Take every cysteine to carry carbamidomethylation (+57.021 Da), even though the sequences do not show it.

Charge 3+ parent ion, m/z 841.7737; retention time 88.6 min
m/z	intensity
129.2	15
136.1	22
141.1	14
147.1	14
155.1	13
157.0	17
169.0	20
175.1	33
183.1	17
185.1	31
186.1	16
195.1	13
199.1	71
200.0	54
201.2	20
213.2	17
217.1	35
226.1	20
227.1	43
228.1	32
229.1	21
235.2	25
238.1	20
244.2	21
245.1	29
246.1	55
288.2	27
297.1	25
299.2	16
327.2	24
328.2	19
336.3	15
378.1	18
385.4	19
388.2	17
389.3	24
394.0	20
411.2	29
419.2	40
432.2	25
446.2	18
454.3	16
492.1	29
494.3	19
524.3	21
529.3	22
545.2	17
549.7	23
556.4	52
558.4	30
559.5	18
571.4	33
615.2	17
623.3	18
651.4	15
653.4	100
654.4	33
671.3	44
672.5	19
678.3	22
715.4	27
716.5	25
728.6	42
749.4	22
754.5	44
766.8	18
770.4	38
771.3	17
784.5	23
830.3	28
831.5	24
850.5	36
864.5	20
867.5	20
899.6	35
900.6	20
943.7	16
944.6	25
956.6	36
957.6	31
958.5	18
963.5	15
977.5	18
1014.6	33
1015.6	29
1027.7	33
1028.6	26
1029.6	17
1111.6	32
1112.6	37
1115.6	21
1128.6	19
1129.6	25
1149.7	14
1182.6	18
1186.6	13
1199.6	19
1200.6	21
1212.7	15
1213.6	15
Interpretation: LIPQGQM[+15.9949]LVETDAPFLTPHPFR
Estimated confidence: 99%
Not ruled out: -
PTMs: oxidation on M7
Molecular formula: C116H179N29O32S
Matched intensity: 23%
Bond coverage: 9 of 21
Peak identities:
| m/z | ion |
|---|---|
| 175.1 | y1 |
| 419.2 | y3 |
| 653.4 | y5 |
| 754.5 | y6 |
| 867.5 | y7 |
| 1014.6 | y8 |
| 1111.6 | y9 |
| 1182.6 | y10 |
| 227.1 | b2 |
| 671.3 | b12++ |
| 850.5 | y7-NH3 |
| 199.1 | a2 |
| 556.4 | y4 or y9++ |
| 654.4 | y5 M+1 |

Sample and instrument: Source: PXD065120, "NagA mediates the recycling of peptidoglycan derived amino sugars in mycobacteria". Species sampled: Mycolicibacterium smegmatis. Sample details: material: whole cells; medium: Middlebrook 7H9; time: mid-exponential phase (OD600 0.8); genotype: nagA deletion mutant. Cleavage enzyme: trypsin. The mass spectrometer was Orbitrap Fusion. Fragment tolerance: 0.5 m/z.